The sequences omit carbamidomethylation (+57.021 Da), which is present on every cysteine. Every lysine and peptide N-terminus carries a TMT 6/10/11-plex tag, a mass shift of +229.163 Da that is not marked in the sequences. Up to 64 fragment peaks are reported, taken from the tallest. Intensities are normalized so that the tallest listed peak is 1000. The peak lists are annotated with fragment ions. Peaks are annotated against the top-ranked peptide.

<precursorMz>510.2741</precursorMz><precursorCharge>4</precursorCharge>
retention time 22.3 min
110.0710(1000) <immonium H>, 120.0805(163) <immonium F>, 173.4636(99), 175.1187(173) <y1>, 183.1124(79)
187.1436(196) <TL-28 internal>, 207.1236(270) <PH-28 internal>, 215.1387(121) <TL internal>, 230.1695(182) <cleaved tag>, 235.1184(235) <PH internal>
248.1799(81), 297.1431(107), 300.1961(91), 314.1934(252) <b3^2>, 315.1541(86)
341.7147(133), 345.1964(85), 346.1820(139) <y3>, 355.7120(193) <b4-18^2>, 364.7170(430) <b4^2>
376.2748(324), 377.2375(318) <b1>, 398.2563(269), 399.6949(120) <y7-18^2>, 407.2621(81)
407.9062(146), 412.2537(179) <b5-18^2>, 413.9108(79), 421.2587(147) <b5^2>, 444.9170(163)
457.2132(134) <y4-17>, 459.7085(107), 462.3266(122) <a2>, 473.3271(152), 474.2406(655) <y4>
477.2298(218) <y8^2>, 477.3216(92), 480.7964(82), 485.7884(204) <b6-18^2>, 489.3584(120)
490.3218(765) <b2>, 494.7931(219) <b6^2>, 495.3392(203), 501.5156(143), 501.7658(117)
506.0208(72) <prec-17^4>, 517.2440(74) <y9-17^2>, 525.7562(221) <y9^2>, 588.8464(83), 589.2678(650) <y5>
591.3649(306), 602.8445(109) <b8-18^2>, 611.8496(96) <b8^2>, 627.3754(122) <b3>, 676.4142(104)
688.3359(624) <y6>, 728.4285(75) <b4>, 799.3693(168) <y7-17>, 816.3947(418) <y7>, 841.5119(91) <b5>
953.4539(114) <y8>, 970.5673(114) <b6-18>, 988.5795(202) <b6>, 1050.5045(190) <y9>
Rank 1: FLHTLFPHQVDQGNR
Confidence in the match: 0.99
Elemental formula: C90[13C]4H141N26[15N]O24
Calculated monoisotopic mass: 2037.0747 Da
Precursor mass error: -3.6 ppm
Explained intensity: 75%
Precursor neutral mass: 2037.067 Da
Order not shown by the fragments: G13-N14

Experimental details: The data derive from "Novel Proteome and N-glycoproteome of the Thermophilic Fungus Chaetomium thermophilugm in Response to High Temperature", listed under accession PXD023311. organism=Thermochaetoides thermophila. Conditions of this sample: strain: CGMCC 3.17990; material: mycelium; medium: CCM medium; time: 3 days growth; temperature: 30, 50 and 55 °C mixed in one TMT set; fraction: 10. Peptides were produced with trypsin as the protease. The instrument in this experiment was Q Exactive Plus; ions were fragmented by HCD.